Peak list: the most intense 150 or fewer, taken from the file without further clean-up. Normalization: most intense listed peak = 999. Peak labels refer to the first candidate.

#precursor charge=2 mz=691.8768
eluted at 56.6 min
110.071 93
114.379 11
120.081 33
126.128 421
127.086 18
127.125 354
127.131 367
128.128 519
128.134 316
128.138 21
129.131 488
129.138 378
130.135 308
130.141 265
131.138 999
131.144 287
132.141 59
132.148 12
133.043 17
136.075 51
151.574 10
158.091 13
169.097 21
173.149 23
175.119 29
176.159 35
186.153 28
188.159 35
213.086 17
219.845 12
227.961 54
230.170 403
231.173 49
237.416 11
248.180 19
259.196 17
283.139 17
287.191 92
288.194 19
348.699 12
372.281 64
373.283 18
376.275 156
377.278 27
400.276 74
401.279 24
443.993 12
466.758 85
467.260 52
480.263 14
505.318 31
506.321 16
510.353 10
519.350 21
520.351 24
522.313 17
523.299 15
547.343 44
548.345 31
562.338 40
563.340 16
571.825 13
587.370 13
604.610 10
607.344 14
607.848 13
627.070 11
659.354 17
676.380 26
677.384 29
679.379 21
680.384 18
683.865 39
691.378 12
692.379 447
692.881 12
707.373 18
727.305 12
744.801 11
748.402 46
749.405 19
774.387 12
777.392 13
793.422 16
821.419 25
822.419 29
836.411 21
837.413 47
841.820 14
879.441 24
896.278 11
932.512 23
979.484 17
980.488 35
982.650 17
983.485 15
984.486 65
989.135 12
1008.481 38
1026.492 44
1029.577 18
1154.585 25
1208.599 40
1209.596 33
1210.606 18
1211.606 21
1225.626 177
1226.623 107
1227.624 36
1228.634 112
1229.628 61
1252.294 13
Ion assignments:
131.138	reporter
128.128	reporter
129.131	reporter
126.128	reporter
230.170	whole tag
129.138	reporter
127.131	reporter
127.125	reporter
128.134	reporter
130.135	reporter
131.144	reporter
130.141	reporter
376.275	y1
287.191	b1
400.276	b2
372.281	a2
132.141	reporter iso1
231.173	whole tag iso1
547.343	b3
562.338	y3
120.081	imm. F
505.318	y2
548.345	b3 iso1
377.278	y1 iso1
676.380	y4
821.419	b5
401.279	b2 iso1
679.379	a4
836.411	y5
128.138	reporter
519.350	a3
288.194	b1 iso1
707.373	b4
680.384	a4 iso1
373.283	a2 iso1
133.043	imm. C(cam)
659.354	y4-NH3
259.196	a1
506.321	y2 iso1
563.340	y3 iso1
793.422	a5
983.485	y6
132.148	reporter iso1
Best candidate: [TMT6plex]-GLFC[Carbamidomethyl]NGEK[TMT6plex], 99%
Modified residues: a TMT 6/10/11-plex tag on the N-terminus, carbamidomethylation on C4 and a TMT 6/10/11-plex tag on K8 | Theoretical neutral mass: 1381.7430 Da | Error: -2.8 ppm | Intensity explained: 71% | Protein match: RE22242p (serp, Q86P23) | Protein positions: 141-148 | Observed mass: 1381.739 Da | Residues whose order the peaks leave open: none

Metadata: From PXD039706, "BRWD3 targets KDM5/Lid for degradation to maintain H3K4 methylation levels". Sample origin: Drosophila melanogaster. Sample details: material: embryos; time: 18-24 h after egg laying; extract: anti-HA immunoprecipitation; mixed conditions: BRWD3-HA IP and Oregon-R control IP, 3 replicates each. The protein sample was treated with trypsin for digestion. How were the spectra acquired? On Orbitrap Fusion, using HCD.